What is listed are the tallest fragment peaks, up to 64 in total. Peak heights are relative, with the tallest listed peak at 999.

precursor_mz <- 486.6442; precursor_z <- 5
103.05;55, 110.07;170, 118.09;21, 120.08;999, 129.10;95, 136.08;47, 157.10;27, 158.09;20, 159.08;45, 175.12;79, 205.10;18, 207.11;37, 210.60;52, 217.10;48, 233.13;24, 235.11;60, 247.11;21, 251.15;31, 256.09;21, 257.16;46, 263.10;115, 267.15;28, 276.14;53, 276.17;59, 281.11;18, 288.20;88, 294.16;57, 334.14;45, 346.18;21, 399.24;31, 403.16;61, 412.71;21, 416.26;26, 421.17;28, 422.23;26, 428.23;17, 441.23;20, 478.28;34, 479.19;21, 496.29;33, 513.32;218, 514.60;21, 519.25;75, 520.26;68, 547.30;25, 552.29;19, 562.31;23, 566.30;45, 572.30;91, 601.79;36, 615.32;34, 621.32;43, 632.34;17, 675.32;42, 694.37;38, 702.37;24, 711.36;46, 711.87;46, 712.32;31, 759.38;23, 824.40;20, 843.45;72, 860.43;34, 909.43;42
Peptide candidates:
1. FDASFFGVHPKQAHTMDPQLR	confident
Modifications: none | Molecular formula: C110H161N31O30S | Precursor mass error: +4.1 ppm | Bond coverage: 11 of 20 | Taxon: Homo sapiens
Labelled peaks: 120.08 immonium F | 513.32 y4 | 110.07 immonium H | 263.10 b2 | 129.10 int GV-CO | 572.30 y15+++ | 288.20 y2 | 175.12 y1 | 403.16 b4-H2O | 235.11 a2 | 294.16 int GVH | 257.16 y4++ | 159.08 int AS | 334.14 b3 | 621.32 y16+++ | 860.43 y7 | 496.29 y4-NH3 | 399.24 y3-NH3 | 421.17 b4 | 157.10 int GV | 416.26 y3 | 702.37 y12-H2O++ | 562.31 int PKQAH | 759.38 y6 | 158.09 y1-NH3 | 441.23 int FGVH | 205.10 int FG

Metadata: The sample derives from Homo sapiens. The enzyme used for digestion was trypsin. The fragments were produced by HCD.